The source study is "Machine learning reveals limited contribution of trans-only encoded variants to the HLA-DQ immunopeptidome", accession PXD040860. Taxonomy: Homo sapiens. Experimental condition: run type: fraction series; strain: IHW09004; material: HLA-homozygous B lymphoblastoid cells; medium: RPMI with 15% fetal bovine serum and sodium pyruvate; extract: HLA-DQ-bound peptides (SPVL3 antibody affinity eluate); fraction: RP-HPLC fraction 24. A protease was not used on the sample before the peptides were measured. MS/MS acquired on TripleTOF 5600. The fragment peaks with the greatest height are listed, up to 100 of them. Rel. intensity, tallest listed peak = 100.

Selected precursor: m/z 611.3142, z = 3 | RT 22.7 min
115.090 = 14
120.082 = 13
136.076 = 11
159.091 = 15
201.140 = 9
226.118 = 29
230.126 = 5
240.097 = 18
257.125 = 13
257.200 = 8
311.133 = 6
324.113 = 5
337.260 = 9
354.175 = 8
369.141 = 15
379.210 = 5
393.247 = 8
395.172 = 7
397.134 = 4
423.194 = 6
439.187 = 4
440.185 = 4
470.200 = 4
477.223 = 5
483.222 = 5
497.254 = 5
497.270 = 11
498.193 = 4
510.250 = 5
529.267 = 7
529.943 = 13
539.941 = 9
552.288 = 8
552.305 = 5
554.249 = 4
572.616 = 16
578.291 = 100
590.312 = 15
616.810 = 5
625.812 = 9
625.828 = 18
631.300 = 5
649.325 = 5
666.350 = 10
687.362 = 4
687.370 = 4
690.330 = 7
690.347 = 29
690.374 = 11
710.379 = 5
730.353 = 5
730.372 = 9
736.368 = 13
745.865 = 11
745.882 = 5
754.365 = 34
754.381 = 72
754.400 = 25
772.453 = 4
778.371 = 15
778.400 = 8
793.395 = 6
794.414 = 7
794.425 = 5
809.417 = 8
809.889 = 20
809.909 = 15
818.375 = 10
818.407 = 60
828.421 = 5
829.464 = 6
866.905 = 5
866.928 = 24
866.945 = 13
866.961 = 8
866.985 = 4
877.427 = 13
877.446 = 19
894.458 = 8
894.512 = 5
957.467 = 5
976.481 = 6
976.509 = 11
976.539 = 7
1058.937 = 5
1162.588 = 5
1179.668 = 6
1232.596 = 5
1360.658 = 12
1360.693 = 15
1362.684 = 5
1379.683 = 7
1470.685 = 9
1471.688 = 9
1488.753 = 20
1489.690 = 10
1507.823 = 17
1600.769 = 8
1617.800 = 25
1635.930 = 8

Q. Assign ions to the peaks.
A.
| m/z | ion |
|---|---|
| 379.210 | y3 +GRF |
| 510.250 | y4 +M |
| 666.350 | y5 +R |
| 894.458 | y7 +VE |
| 497.270 | y8++ +V |
| 590.312 | y9++ +W |
| 625.828 | y10++ +A |
| 1379.683 | y11 +E |
| 690.347 | y11++ |
| 754.381 | y12++ +Q |
| 818.407 | y13++ +Q |
| 866.928 | y14++ +P |
| 578.291 | y14+++ |
| 649.325 | y5-NH3 |
| 778.371 | y6-NH3 |
| 877.427 | y7-NH3 |
| 976.509 | y8-NH3 |
| 1162.588 | y9-NH3 |
| 1362.684 | y11-NH3 |
| 745.865 | y12-NH3++ |
| 1617.800 | y13-H2O |
| 809.889 | y13-NH3++ |
| 354.175 | int PQQ |
| 483.222 | int PQQE |
| 554.249 | int PQQEA |
| 120.082 | F immonium |
| 159.091 | W immonium |

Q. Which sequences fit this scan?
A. VPQQEAWVVERMGRF
Confidence in the match: 0.99